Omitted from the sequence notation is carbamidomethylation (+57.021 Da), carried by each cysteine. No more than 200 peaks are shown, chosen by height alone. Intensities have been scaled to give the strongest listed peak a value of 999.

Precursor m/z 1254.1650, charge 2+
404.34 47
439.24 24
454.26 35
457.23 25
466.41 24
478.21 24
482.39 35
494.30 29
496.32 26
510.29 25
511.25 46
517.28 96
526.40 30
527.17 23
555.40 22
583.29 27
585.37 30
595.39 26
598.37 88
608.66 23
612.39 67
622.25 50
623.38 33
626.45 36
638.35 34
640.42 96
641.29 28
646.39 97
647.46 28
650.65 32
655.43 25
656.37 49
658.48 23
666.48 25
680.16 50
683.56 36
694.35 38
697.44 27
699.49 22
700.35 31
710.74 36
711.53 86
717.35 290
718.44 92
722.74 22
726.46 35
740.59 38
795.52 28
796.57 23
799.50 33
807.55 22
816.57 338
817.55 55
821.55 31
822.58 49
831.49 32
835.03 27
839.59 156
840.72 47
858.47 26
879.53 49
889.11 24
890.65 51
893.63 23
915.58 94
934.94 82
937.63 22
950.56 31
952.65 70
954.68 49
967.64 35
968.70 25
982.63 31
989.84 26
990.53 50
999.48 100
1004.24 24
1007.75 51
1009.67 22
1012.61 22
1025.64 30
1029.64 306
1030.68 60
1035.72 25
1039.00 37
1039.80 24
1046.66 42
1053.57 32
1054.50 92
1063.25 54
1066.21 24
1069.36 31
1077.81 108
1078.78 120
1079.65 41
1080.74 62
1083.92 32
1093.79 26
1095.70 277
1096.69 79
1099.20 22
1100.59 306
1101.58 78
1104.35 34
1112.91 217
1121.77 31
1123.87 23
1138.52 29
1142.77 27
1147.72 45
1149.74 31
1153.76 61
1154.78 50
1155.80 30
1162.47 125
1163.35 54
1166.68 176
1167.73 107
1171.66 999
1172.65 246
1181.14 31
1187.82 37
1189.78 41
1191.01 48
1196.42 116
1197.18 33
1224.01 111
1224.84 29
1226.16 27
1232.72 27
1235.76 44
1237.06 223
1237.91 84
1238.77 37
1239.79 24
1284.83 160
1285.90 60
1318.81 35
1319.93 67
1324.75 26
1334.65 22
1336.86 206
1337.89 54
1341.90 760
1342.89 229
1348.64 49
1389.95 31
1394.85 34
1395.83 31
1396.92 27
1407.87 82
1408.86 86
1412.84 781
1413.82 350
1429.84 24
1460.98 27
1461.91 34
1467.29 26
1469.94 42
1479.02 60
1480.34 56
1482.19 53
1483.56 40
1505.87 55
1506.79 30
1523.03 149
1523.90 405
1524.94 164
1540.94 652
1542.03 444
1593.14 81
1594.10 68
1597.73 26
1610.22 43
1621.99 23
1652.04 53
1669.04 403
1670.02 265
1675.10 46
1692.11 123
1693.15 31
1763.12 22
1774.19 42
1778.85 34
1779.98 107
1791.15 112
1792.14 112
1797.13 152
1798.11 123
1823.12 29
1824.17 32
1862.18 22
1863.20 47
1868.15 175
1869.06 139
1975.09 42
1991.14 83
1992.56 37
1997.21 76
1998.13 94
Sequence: AIVVQEAQKQAGIAANVVAEINDR (prob. 99%)
Mods: none; Elemental formula: C107H183N33O36; Mass error: -13.9 ppm; Matched intensity: 72%; Cleavages seen: 19 of 23; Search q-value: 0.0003; Protein match: Pyruvate dehydrogenase E1 component subunit beta (pdhB, P21882); Observed mass: 2506.315 Da; Order not shown by the fragments: A1-I2, V4-Q5, N22-R24
Peak identities:
404.34  y3
517.28  y4
646.39  y5
717.35  y6
816.57  y7
915.58  y8
1029.64  y9
1100.59  y10
1171.66  y11
1284.83  y12
1341.90  y13
1412.84  y14
1540.94  y15
1669.04  y16
1797.13  y17
1868.15  y18
934.94  y18²⁺
1997.21  y19
999.48  y19²⁺
1112.91  y21²⁺
1162.47  y22²⁺
640.42  b6
711.53  b7
839.59  b8
967.64  b9
1095.70  b10
1166.68  b11
1336.86  b13
1407.87  b14
1479.02  b15
1692.11  b17
1791.15  b18
1862.18  b19
1991.14  b20
699.49  y6-H2O
799.50  y7-NH3
1012.61  y9-NH3
1324.75  y13-NH3
1394.85  y14-H2O
1523.90  y15-NH3
1652.04  y16-NH3
1779.98  y17-NH3
821.55  b8-H2O
822.58  b8-NH3
950.56  b9-NH3
1077.81  b10-H2O
1078.78  b10-NH3
1149.74  b11-NH3
1318.81  b13-H2O
1319.93  b13-NH3
1389.95  b14-H2O
1460.98  b15-H2O
1461.91  b15-NH3
1675.10  b17-NH3
1774.19  b18-NH3
683.56  a7
641.29  b6+i
647.46  y5+i
718.44  y6+i
817.55  y7+i
840.72  b8+i
968.70  b9+i
1030.68  y9+i
1079.65  b10-NH3+i
1096.69  b10+i
1101.58  y10+i
1167.73  b11+i
1172.65  y11+i
1285.90  y12+i
1337.89  b13+i
1342.89  y13+i
1408.86  b14+i
1413.82  y14+i
1524.94  y15-NH3+i
1542.03  y15+i
1670.02  y16+i
1693.15  b17+i
1792.14  b18+i
1798.11  y17+i
1869.06  y18+i
1998.13  y19+i

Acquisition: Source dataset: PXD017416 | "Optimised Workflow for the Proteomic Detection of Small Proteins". The sample analysed here came from Bacillus subtilis subsp. subtilis str. 168. Conditions of this sample: strain: 168 trp+; material: cells (intracellular proteins); extract: Arg-C digest; method: LTQ Orbitrap Elite, CID. Fragmentation technique: CID. Fragments were measured at unit resolution, so match them within 0.5 m/z.